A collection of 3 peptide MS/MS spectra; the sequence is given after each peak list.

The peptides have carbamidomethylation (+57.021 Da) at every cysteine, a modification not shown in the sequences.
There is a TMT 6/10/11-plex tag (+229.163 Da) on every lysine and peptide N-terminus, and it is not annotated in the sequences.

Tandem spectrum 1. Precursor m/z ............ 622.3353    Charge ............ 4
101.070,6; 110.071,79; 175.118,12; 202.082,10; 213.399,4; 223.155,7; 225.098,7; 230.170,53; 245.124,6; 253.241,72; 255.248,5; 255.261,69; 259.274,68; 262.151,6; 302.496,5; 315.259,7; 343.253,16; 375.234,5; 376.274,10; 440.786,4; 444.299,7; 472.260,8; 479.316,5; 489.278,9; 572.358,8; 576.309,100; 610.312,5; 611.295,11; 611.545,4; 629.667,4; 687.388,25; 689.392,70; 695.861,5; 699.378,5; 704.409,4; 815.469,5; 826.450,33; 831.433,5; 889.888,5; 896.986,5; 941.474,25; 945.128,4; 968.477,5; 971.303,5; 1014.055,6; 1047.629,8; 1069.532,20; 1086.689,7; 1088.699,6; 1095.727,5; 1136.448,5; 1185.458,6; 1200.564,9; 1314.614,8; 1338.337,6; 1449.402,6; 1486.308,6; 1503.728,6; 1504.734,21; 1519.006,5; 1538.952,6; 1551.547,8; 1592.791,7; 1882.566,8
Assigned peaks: y1 175.118, y2 262.151, y3 375.234, y4 489.278, y7 826.450, y8 941.474, y9 1069.532, y10 1200.564, y11 1314.614, b1 343.253, b2 444.299, b3 572.358, b4 687.388, y2-17 245.124, a1 315.259, Q immonium 101.070, H immonium 110.071, tag ion 230.170
Sequence: LTQDKQNMQDH(+15.99)IANISR (confidence 99%)

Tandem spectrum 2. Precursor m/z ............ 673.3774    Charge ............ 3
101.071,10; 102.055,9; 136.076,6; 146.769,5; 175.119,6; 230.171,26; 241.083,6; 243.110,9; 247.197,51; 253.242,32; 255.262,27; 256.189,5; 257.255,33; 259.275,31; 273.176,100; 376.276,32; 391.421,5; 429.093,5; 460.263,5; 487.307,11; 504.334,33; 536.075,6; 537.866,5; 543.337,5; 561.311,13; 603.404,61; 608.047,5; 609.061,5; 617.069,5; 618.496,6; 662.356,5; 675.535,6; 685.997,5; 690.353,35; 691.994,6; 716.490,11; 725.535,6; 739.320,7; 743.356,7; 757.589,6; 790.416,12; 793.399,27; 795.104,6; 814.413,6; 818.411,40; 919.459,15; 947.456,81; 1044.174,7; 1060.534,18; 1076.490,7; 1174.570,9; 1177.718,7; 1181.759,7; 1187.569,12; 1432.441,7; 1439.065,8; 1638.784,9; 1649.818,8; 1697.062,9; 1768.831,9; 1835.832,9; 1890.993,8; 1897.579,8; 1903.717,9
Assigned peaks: y1 376.276, y2 504.334, y3 603.404, y4 716.490, b2 460.263, b3 561.311, b4 690.353, b5 818.411, b6 947.456, b7 1060.534, b8 1174.570, y2-17 487.307, a4 662.356, a5 790.416, a6 919.459, Q immonium 101.071, E immonium 102.055, tag ion 230.171
Sequence: TETEQELNQIVQK (confidence 99%)

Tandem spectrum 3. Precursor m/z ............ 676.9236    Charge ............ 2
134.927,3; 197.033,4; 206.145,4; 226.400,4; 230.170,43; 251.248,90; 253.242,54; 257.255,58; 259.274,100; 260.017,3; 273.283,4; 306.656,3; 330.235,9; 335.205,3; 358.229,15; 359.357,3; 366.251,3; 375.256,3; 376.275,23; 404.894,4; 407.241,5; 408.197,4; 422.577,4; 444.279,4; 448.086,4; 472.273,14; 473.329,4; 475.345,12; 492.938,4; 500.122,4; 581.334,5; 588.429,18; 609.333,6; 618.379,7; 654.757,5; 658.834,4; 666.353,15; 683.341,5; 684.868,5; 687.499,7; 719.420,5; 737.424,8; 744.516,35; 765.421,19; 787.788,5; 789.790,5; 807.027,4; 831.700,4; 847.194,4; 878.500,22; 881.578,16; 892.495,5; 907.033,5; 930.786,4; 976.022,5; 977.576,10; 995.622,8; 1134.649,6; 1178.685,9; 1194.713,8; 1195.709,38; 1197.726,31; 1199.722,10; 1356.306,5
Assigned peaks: y1 376.275, y2 475.345, y3 588.429, y4 687.499, y5 744.516, y6 881.578, y7 995.622, b1 358.229, b2 472.273, b3 609.333, b4 666.353, b5 765.421, b6 878.500, b7 977.576, a1 330.235, a2 444.279, a3 581.334, a5 737.424, internal HGVL 407.241, internal NHGV 408.197, tag ion 230.170
Sequence: QNHGVLVK (confidence 99%)

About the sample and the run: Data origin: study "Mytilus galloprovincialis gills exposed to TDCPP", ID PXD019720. Sample organism: Mytilus galloprovincialis. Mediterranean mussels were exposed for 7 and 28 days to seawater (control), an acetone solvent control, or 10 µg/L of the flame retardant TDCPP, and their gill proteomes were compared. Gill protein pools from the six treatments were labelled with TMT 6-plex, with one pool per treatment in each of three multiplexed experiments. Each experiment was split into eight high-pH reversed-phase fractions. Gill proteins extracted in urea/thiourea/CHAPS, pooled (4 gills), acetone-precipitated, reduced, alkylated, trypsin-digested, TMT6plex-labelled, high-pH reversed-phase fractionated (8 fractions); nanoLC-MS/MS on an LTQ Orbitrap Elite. Protein cleavage by trypsin. Acquired on LTQ Orbitrap Elite.